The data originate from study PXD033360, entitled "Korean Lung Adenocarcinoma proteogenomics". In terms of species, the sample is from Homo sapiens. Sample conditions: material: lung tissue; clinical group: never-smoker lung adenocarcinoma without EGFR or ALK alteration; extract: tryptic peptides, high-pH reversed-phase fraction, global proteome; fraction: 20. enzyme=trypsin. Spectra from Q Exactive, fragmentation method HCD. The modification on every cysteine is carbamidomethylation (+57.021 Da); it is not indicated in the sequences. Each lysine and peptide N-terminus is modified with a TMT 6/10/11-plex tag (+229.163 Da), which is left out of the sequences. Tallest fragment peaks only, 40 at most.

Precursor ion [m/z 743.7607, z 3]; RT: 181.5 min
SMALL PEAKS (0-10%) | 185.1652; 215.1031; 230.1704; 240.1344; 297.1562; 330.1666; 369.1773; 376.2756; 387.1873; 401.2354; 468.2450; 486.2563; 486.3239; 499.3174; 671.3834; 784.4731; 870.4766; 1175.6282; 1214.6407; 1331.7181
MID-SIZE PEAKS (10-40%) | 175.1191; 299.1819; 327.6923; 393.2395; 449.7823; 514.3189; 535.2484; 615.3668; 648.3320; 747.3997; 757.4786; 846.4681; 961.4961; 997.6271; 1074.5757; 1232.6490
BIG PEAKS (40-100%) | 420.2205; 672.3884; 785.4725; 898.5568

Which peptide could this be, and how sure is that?
GGGLTGLLVGTLDVVLDSSAR [firm, 99%]

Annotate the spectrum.
175.12: y1; 215.10: DV internal; 230.17: tag ion; 330.17: TLD internal; 387.19: GTLD internal; 401.24: b3; 420.22: y4; 486.32: a4; 514.32: b4; 535.25: y5; 615.37: b5; 648.33: y6; 672.39: b6; 747.40: y7; 757.48: a7; 785.47: b7; 846.47: y8; 898.56: b8; 961.50: y9; 997.63: b9; 1074.58: y10; 1175.63: y11; 1214.64: y12-H2O; 1232.65: y12; 1331.72: y13

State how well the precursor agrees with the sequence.
The m/z calculates to 743.7599, so the error is +1.1 ppm.

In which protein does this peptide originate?
TBC1 domain family member 9B (TBC1D9B, Q66K14), residues 35 to 55.

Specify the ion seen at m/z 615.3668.
Ion b5 is the peak at m/z 615.3668: the first 5 residues (GGGLT), charge 1+.

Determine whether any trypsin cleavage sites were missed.
Zero missed sites.